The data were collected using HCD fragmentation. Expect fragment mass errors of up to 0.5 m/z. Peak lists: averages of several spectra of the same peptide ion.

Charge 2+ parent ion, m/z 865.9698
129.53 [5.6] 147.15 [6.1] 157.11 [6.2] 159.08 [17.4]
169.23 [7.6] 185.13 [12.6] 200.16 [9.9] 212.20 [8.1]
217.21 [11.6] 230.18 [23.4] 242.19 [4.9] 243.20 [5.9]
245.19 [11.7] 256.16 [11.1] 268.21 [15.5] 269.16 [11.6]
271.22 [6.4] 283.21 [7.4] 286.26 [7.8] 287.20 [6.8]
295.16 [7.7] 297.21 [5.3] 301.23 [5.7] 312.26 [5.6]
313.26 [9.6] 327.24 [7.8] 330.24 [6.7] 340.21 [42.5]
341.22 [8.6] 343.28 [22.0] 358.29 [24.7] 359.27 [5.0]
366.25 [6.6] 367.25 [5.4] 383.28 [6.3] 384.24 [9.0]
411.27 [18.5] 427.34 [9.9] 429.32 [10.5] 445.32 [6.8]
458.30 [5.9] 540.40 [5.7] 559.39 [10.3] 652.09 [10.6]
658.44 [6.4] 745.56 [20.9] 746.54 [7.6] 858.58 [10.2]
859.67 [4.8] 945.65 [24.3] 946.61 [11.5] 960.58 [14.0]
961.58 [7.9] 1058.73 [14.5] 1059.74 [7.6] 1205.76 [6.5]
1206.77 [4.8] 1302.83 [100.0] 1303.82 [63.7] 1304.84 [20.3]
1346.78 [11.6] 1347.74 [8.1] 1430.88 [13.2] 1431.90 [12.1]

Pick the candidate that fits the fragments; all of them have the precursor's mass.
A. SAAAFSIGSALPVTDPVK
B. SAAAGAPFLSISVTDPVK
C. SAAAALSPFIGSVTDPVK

(B)
The matched b and y ions number 9 for A, 18 for B and 10 for C.

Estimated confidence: 99%
Assigned peaks:
| m/z | ion |
|---|---|
| 147.15 | y1 |
| 159.08 | b2 |
| 212.20 | b3-H2O |
| 230.18 | b3 |
| 283.21 | b4-H2O |
| 301.23 | b4 |
| 330.24 | a5 |
| 340.21 | b5-H2O |
| 343.28 | y3 |
| 358.29 | b5 |
| 359.27 | b5 iso1 |
| 411.27 | b6-H2O |
| 429.32 | b6 |
| 458.30 | y4 |
| 559.39 | y5 |
| 652.09 | y12^2 |
| 658.44 | y6 |
| 745.56 | y7 |
| 746.54 | y7 iso1 |
| 858.58 | y8 |
| 859.67 | y8 iso1 |
| 945.65 | y9 |
| 946.61 | y9 iso1 |
| 1058.73 | y10 |
| 1059.74 | y10 iso1 |
| 1205.76 | y11 |
| 1206.77 | y11 iso1 |
| 1302.83 | y12 |
| 1303.82 | y12 iso1 |
| 1430.88 | y14 |
| 1431.90 | y14 iso1 |